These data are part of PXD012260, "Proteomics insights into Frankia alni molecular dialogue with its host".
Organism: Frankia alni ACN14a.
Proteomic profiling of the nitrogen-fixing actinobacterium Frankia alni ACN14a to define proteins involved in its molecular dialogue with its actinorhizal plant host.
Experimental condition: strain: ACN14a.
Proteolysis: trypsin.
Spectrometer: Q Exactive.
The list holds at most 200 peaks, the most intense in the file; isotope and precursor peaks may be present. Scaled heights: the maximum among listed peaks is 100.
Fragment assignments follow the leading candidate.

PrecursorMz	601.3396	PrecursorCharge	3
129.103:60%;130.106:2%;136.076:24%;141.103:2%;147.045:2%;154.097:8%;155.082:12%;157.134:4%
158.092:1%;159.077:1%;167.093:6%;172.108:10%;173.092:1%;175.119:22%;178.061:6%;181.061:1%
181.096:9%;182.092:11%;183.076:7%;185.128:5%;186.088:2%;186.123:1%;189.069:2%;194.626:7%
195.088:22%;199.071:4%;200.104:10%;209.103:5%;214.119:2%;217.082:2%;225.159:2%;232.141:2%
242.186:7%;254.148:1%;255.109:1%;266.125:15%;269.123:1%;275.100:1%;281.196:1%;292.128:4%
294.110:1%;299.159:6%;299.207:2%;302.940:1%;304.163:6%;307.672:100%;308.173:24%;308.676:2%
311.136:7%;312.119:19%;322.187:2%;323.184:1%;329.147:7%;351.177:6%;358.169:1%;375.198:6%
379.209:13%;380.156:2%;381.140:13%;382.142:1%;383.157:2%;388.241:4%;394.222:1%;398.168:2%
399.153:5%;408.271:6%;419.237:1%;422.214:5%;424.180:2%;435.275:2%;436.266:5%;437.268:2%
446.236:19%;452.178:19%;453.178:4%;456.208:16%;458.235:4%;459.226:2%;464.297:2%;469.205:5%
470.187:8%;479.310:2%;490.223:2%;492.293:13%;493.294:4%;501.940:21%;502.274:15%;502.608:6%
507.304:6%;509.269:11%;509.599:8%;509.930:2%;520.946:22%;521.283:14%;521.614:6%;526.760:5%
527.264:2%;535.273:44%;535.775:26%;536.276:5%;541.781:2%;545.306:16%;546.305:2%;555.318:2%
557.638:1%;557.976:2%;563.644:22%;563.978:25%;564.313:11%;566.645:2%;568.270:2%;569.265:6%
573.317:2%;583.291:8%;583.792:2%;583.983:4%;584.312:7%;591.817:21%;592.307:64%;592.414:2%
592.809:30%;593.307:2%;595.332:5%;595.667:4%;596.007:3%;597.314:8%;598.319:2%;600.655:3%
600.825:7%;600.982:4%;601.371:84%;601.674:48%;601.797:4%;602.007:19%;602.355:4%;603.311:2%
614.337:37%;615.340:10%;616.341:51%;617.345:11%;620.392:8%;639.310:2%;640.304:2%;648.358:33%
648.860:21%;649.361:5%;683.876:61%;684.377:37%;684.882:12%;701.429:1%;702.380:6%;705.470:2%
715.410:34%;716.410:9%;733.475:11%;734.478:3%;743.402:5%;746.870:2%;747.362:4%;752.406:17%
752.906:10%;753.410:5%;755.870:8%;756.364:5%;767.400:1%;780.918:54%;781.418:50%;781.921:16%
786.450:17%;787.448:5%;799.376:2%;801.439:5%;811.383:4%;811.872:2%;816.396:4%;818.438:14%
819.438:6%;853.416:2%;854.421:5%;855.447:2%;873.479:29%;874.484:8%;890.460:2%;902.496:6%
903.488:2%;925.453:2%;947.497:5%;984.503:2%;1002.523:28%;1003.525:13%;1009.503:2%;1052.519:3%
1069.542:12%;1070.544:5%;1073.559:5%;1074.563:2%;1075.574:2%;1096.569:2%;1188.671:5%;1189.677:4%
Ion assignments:
ion	m/z
y1 +R	175.12
y2 +G	232.14
y3 +R	388.24
y3^2	194.63
y5 +PE	614.34
y5^2	307.67
y7 +SD	816.40
y8^2 +V	458.24
y10 +PG	1069.54
y10^2	535.27
y11^2 +L	591.82
y12^2 +L	648.36
y13^2 +A	683.88
y14^2 +H	752.41
y14^3	501.94
y15^2 +G	780.92
y15^3	520.95
y16^3 +K	563.64
b2 +LK	242.19
b3 +G	299.21
b4 +H	436.27
b5 +A	507.30
b6 +L	620.39
b7 +L	733.48
b12	1188.67
y1-17	158.09
y5-17	597.31
y5-17^2	299.16
y7-17	799.38
y10-17	1052.52
y10-17^2	526.76
y14-18^2	743.40
b2-17	225.16
b3-18	281.20
b3-18^2	141.10
b4-17	419.24
b9-18^2	435.28
a4	408.27
a5	479.31
p-18^3	595.33
int PGV	254.15
int GHA	266.13
int HAL	322.19
int KGH	323.18
int GHAL	379.21
int KGHA	394.22
int PGVSD	456.21
y5^2+i	308.17
y5^2+2i	308.68
b4+i	437.27
y14^3+i	502.27
y14^3+2i	502.61
y15^3+i	521.28
y15^3+2i	521.61
y10-17^2+i	527.26
y10^2+i	535.78
y10^2+2i	536.28
y16^3+i	563.98
y16^3+2i	564.31
p-18^3+i	595.67
p-18^3+2i	596.01
y5-17+i	598.32
y5+i	615.34
y12^2+i	648.86
y12^2+2i	649.36
y13^2+i	684.38
y13^2+2i	684.88
b7+i	734.48
y14^2+i	752.91
y14^2+2i	753.41
y15^2+i	781.42
y15^2+2i	781.92
y10+i	1070.54
b12+i	1189.68
Top candidate: LKGHALLPGVSDPERGR
Match confidence: 99%
PTMs: none
Molecular formula: C78H132N26O23
Monoisotopic mass: 1800.9959 Da
Precursor mass error: +0.6 ppm
Intensity explained: 48%
Backbone bonds with an ion: 13 of 16
Taxon: Frankia alni
Measured neutral mass: 1800.997 Da